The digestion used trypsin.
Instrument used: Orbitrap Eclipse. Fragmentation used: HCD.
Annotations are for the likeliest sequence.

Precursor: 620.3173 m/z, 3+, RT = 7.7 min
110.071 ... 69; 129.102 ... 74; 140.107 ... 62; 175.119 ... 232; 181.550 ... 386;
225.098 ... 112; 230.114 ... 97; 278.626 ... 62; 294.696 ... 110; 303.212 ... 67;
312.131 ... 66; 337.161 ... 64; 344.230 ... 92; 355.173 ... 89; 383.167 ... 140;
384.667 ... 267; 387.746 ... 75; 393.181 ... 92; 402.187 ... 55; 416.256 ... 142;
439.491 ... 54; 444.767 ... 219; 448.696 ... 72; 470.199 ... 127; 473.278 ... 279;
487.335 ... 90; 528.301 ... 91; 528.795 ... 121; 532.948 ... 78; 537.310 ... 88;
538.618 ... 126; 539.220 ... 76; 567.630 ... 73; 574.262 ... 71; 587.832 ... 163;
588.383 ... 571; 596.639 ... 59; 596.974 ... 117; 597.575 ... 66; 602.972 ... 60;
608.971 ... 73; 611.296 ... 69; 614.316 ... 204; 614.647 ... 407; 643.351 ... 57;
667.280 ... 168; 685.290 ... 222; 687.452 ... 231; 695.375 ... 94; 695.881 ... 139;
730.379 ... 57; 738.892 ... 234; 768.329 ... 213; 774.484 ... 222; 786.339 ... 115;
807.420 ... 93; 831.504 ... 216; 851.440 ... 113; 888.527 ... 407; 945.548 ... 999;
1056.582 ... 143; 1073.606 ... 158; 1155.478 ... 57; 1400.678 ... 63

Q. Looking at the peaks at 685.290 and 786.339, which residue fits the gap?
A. Measured gap 101.049 versus residue mass 101.048: a match to threonine (T).

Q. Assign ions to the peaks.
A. 175.119 y1, 303.212 y2, 487.335 y3, 588.383 y4, 294.696 y4²⁺, 687.452 y5, 344.230 y5²⁺, 774.484 y6, 387.746 y6²⁺, 831.504 y7, 416.256 y7²⁺, 888.527 y8, 444.767 y8²⁺, 945.548 y9, 473.278 y9²⁺, 1073.606 y10, 537.310 y10²⁺, 587.832 y11²⁺, 695.375 y13²⁺, 738.892 y14²⁺, 807.420 y15²⁺, 538.618 y15³⁺, 567.630 y16³⁺, 596.639 y17³⁺, 383.167 b4, 470.199 b5, 685.290 b7, 786.339 b8, 1056.582 y10-NH3, 528.301 y10-H2O²⁺, 528.795 y10-NH3²⁺, 643.351 y12-NH3²⁺, 730.379 y14-NH3²⁺, 539.220 b6-H2O, 667.280 b7-H2O, 768.329 b8-H2O, 384.667 b8-H2O²⁺, 448.696 b9-H2O²⁺, 355.173 a4, 614.316 parent-H2O³⁺, 614.647 parent-NH3³⁺, 225.098 int(SH), 230.114 int(QT), 312.131 int(SSH), 110.071 immonium H, 596.974 y17³⁺+i, 695.881 y13²⁺+i

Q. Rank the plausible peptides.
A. ASSHSSQTQGGGSVTK[+56.0262]KR - 85% / ASSHSSQTQGGGSVTKK[+56.0262]R - 5%
Positional isomers that this scan does not fully resolve.